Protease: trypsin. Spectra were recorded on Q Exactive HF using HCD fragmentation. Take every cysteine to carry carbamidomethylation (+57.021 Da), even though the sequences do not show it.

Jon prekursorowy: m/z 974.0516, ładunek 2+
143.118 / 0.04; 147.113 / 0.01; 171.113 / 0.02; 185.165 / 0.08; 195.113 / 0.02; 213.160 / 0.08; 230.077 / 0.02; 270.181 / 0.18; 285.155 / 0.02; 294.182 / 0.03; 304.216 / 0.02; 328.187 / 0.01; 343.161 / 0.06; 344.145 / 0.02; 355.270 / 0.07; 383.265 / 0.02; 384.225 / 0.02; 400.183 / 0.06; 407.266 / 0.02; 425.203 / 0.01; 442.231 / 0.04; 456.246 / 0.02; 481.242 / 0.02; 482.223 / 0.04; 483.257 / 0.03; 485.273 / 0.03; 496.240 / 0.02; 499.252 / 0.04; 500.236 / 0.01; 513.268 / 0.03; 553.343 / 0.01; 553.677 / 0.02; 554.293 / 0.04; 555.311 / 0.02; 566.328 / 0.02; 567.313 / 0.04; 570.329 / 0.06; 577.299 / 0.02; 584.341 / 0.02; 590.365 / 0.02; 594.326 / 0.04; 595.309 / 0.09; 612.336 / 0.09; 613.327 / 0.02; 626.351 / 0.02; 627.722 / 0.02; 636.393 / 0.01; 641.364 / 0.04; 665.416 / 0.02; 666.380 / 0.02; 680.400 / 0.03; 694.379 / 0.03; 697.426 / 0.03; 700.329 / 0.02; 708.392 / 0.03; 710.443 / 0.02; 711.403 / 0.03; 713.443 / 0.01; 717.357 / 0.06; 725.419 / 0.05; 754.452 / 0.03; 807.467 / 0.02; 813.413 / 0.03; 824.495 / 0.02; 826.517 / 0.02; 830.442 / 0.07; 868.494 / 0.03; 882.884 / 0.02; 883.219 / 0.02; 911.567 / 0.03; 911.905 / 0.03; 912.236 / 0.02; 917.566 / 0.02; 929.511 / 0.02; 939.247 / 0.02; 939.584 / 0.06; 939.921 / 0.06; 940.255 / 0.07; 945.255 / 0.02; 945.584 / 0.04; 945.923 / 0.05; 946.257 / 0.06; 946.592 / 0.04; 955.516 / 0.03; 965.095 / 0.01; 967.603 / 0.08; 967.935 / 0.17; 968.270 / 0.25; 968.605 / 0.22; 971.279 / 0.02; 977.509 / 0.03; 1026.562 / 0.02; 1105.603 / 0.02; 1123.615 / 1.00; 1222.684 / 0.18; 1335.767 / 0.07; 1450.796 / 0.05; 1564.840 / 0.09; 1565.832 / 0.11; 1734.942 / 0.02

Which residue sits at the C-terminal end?
Lysine (K).

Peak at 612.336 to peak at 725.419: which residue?
A residue mass of 113.084, that of leucine or isoleucine (L/I), matches the observed gap of 113.083.

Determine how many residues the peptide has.
A total of 18 residues.

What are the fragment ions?
147.113  y1 +K
294.182  y2 +F
407.266  y3 +L
570.329  y4 +Y
641.364  y5 +A
754.452  y6 +L
868.494  y7 +N
1026.562  y9 +AS
1123.615  y10 +P
1222.684  y11 +V
1335.767  y12 +L
1450.796  y13 +D
1564.840  y14 +N
1734.942  y16 +GI
213.160  b2 +LV
270.181  b3 +G
383.265  b4 +I
612.336  b6 +ND
725.419  b7 +L
824.495  b8 +V
1105.603  y10-18
594.326  b6-18
595.309  b6-17
708.392  b7-17
807.467  b8-17
185.165  a2
355.270  a4
584.341  a6
697.426  a7
143.118  GI-28 internal
171.113  GI internal
230.077  ND internal
285.155  GIN internal
328.187  DLV internal
343.161  IND internal
384.225  VGIN internal
400.183  GIND internal
442.231  NDLV internal
456.246  INDL internal
483.257  PASNL internal
554.293  PASNLA internal
1565.832  y14 13C

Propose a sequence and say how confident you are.
- LVGINDLVPASNLAYLFK [almost certain, 99%]

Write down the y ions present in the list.
y1, y2, y3, y4, y5, y6, y7, y9, y10, y11, y12, y13, y14 and y16.

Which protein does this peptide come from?
Glyceraldehyde-3-phosphate dehydrogenase 1 (gap1, P49433), residues 28 to 45.

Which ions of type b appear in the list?
b2, b3, b4, b6, b7 and b8.

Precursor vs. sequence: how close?
The error is +0.5 ppm relative to the theoretical m/z of 974.0511.